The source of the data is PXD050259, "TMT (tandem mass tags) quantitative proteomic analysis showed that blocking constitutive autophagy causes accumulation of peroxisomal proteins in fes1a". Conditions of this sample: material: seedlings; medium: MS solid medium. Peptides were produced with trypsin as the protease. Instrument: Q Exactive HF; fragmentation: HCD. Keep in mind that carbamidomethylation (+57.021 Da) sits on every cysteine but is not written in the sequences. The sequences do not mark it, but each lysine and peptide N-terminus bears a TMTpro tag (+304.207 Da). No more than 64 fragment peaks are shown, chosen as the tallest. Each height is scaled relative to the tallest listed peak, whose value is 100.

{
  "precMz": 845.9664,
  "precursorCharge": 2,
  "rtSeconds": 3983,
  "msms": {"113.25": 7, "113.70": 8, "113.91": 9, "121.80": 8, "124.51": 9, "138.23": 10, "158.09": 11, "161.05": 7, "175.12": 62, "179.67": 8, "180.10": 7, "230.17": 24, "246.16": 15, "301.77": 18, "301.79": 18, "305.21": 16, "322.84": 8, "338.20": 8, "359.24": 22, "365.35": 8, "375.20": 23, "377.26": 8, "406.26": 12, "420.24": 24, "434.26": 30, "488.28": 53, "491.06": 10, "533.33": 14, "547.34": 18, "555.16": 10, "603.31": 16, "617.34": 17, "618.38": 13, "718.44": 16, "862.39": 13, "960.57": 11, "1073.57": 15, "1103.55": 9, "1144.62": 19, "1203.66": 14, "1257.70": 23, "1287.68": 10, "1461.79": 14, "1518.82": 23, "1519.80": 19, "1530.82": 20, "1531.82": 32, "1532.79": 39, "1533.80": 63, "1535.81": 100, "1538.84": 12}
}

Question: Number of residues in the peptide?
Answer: 12 residues in total.

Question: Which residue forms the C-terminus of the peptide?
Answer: Arginine, written R.

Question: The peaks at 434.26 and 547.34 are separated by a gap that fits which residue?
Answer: The spacing comes out at 113.08. That corresponds to leucine or isoleucine (L/I), residue mass 113.08.

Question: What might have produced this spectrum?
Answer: ELATQIQDEALR
Match probability: 0.99
Runners-up: none

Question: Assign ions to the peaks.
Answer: 158.09 -> y1-NH3; 175.12 -> y1; 305.21 -> tag ion; 359.24 -> y3; 406.26 -> a1; 434.26 -> b1; 488.28 -> y4; 547.34 -> b2; 603.31 -> y5; 618.38 -> b3; 960.57 -> b6; 1073.57 -> y9; 1144.62 -> y10; 1203.66 -> b8; 1257.70 -> y11

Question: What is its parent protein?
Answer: DEAD-box ATP-dependent RNA helicase 40 (RH40, Q9SQV1), residues 518 to 529 (other genes whose proteins hold it: 1).

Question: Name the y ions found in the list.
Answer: y1, y3, y4, y5, y9, y10 and y11.

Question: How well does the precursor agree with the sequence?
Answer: The deviation from the calculated m/z of 845.9684 is -2.3 ppm.

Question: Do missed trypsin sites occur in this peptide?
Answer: No, none.